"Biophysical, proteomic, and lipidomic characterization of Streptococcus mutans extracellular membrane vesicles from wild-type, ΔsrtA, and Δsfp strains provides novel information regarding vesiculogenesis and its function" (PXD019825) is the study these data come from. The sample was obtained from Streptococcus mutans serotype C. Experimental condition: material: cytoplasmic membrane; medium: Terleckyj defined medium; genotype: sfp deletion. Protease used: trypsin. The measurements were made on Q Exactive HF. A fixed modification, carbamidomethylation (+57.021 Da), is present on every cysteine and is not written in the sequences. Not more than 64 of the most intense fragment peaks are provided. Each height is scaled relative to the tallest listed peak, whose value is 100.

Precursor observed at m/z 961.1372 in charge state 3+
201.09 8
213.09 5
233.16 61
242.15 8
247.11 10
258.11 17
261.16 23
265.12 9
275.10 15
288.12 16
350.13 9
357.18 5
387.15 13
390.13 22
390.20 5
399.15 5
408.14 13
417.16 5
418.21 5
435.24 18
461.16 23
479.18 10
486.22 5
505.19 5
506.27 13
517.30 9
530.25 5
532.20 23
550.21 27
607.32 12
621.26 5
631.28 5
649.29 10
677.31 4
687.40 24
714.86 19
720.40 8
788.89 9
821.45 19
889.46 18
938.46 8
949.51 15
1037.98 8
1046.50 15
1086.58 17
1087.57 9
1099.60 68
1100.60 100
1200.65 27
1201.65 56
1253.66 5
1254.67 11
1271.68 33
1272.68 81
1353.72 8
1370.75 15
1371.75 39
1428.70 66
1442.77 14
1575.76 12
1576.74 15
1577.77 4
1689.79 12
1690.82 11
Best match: FIETGEITN[+0.9840]SVNFPNMHQTLTAPYR (65%); alternatively FIETGEITNSVNFPNMHQTLTAPYR as its M+1 isotope (25%)
Either deamidation, or the instrument picked a heavier isotope.
Source protein: D-3-phosphoglycerate dehydrogenase (IGS65_000500, A0AAX1K2S6)
Taxon: Streptococcus mutans
Observed mass: 2880.390 Da
Fragment assignments (best match): 435.24: y3, 506.27: y4, 607.32: y5, 720.40: y6, 821.45: y7, 949.51: y8, 1086.58: y9, 1428.70: y12, 714.86: y12 2+, 1575.76: y13, 1689.79: y14, 938.46: y16 2+, 1046.50: y18 2+, 261.16: b2, 390.20: b3, 677.31: b6, 418.21: y3-NH3, 1037.98: y18-NH3 2+, 530.25: b5-H2O, 233.16: a2, 288.12: int ETG, 417.16: int ETGE